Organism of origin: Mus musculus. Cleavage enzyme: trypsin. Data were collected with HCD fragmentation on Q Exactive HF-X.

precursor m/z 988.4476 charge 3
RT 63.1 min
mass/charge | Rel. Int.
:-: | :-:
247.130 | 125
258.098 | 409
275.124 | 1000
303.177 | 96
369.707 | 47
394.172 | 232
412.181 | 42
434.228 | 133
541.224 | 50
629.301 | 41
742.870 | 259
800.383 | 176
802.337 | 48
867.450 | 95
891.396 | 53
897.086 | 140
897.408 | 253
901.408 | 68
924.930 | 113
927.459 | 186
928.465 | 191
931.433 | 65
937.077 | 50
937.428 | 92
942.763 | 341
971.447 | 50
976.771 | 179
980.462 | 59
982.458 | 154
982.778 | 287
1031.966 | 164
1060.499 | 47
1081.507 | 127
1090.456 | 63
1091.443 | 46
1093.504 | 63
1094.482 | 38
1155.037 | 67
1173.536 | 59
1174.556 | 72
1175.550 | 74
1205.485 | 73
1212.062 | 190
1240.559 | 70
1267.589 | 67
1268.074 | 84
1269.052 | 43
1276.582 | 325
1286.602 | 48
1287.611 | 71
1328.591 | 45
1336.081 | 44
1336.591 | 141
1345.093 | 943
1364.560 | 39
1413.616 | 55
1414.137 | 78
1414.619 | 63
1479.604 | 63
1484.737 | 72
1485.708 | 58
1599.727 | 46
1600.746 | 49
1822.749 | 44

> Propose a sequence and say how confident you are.
1) HHHENFVGYQDDNLFQDEMRYLR | 0.99

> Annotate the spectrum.
247.130 a2, 275.124 b2, 369.707 y5^2, 394.172 b3-H2O, 412.181 b3, 434.228 y6^2, 541.224 b4, 629.301 y9^2, 742.870 y11^2, 800.383 y12^2, 802.337 b6, 867.450 y6, 901.408 b7, 942.763 y22^3, 982.458 y7, 982.778 parent-NH3^3, 1031.966 y16^2, 1081.507 y17^2, 1093.504 y8-NH3, 1155.037 y18^2, 1212.062 y19^2, 1240.559 y9-NH3, 1267.589 y20-H2O^2, 1268.074 y20-NH3^2, 1276.582 y20^2, 1336.081 y21-H2O^2, 1336.591 y21-NH3^2, 1345.093 y21^2, 1364.560 b11, 1413.616 y22^2, 1479.604 b12, 1484.737 y11, 1599.727 y12